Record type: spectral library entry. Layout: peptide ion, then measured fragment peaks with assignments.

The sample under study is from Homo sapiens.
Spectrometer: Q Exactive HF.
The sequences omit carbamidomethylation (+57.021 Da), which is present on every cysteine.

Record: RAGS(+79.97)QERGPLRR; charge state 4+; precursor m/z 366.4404
102.055 4 imm E
110.072 5
112.087 6 imm R-NH3
114.103 2
115.087 3
117.091 2
129.102 14
130.086 4
136.076 3
147.113 3
157.108 3 y1-H2O
175.119 19 y1
184.568 2
186.111 2
215.006 2
228.146 5 b2
251.329 2
252.165 2 y6^3
285.167 4 b3
299.693 6 y5^2
303.694 2
312.177 2
314.193 2 y2-NH3
323.216 2
327.184 7
327.433 4
327.492 3
329.178 2
331.690 3
332.188 2
333.184 4
333.432 7
333.683 6
334.444 2
337.443 2
337.690 17
337.940 14
338.187 2
338.806 15
340.820 7
341.946 100 precursor-H3PO4^4
342.196 59 precursor-H3PO4^4 isotope
346.448 6
346.699 3
349.521 2
354.189 3 b4-H3PO4
358.833 2
369.230 6 y6-NH3^2
371.214 4
384.198 2 b7-H3PO4^2
397.554 5
403.559 14
424.746 2
433.751 6 y7-NH3^2
449.917 2
461.472 2
462.720 2
465.221 2
482.245 2 b5-H3PO4
489.269 3
526.293 2
526.787 3
605.334 2
611.292 2 b6-H3PO4
Match probability: 99%

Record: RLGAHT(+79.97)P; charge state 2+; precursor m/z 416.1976
102.055 9
110.072 100 imm H
112.051 8
112.087 25 imm R-NH3
115.087 27
116.071 28 y1
129.102 75
139.086 8
147.113 16
157.108 8
157.133 7
158.093 12
166.061 15
167.082 16
173.092 8
175.119 38
181.098 7
185.104 8
185.128 8
187.145 8
199.108 23 y2-H3PO4
209.140 8
214.118 7
220.109 14
221.104 10
226.155 9
234.145 8
237.135 18
241.018 8
244.165 10
249.098 18
254.161 36
268.159 30 b5^2
272.172 18
284.172 15
285.203 11
286.151 8
309.677 58 b6-H3PO4^2
318.663 10
318.682 60
321.688 12
324.149 8
343.455 8
344.977 12
345.976 43
355.701 7
358.204 12
358.667 13 b6^2
358.695 8
367.208 78 precursor-H3PO4^2
367.673 11
370.257 10 a4
375.705 8
395.202 10
398.252 32 b4
413.213 10
450.246 18
507.315 20 a5
535.311 30 b5
549.263 16
556.283 11
618.350 12 b6-H3PO4
620.352 15
630.318 7
Match probability: 98%

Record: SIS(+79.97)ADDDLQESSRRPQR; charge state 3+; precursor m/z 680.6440
102.055 18 imm E
110.072 7
112.051 19
112.087 6 imm R-NH3
129.066 12
129.103 63
130.086 10
136.062 6
147.113 10
152.057 7
157.061 7
173.129 93 a2
175.119 18 y1
200.139 7
201.124 13 b2
211.108 12
217.082 8 int. ES
240.135 12
245.077 6
270.145 14 b3-H3PO4
275.209 10
283.177 7
313.187 13
341.182 8 b4-H3PO4
400.231 8 y3
443.753 7 y7^2
456.209 7 b5-H3PO4
457.908 10
485.236 12
496.252 12
496.585 13
558.271 7 y14^3
581.279 38
613.616 7
613.951 9
618.972 12
620.331 11 y10-NH3^2
628.845 19 y10^2
636.303 10
641.980 8
642.311 18
642.645 25
647.984 100 precursor-H3PO4^3
677.349 9 y11-H2O^2
677.847 10 y11-NH3^2
686.358 26 y11^2
723.332 7
734.867 7 y12-H2O^2
735.364 8 y12-NH3^2
735.860 11 y12-NH3^2 isotope
743.872 21 y12^2
792.876 18 y13-NH3^2
793.369 24 y13-NH3^2 isotope
801.389 19 y13^2
828.395 6 y14-NH3^2
836.901 11 y14^2
841.395 8
850.409 18
855.894 7
862.411 10
862.906 28
871.416 42 y15-H3PO4^2
876.400 9
885.415 23
Match probability: 98%

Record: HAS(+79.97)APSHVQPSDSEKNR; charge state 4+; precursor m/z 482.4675
102.055 6 imm E
110.072 100 imm H
112.087 4 imm R-NH3
117.103 6
129.102 20
157.097 5
175.119 15 y1
181.109 8 a2
189.087 4
200.619 4 y3-NH3^2
208.109 4
209.103 31 b2
211.108 4
228.134 6 int. VQ
260.114 4
264.648 6 y4-H2O^2
272.136 5 y2-NH3
278.125 6 b3-H3PO4
289.162 19 y2
300.119 7 int. PSD
317.169 23 y5^2
321.659 8
335.656 10 b7-H3PO4^2
349.162 16 b4-H3PO4
361.642 4
370.647 20
374.682 4 y6^2
375.640 6 b7-H2O^2
375.704 9
384.645 20 b7^2
385.189 4 b8-H3PO4^2
417.257 28 y3
418.200 4 y7^2
420.181 4
432.881 6 y11^3
433.247 8
434.180 6 b8^2
442.692 4
447.139 4 b4
449.219 13 b9-H3PO4^2
450.243 5
453.719 5
457.972 9 precursor-H3PO4^4
458.223 11 precursor-H3PO4^4 isotope
462.475 5
466.725 26 y8^2
494.243 4 y13^3
498.210 18 b9^2
513.238 5
515.237 6
521.749 16 y9-H2O^2
522.243 19 y9-NH3^2
533.247 12 b6-H3PO4
546.299 10 y4
549.278 4 int. PSHVQ
613.213 6 b6-H2O
633.332 20 y5
670.306 5 b7-H3PO4
689.337 4
748.359 15 y6
769.372 4 b8-H3PO4
835.391 13 y7
897.433 4 b9-H3PO4
932.444 26 y8
Match probability: 90%
Competing matches: HASAPS(+79.97)HVQPSDSEKNR, 10%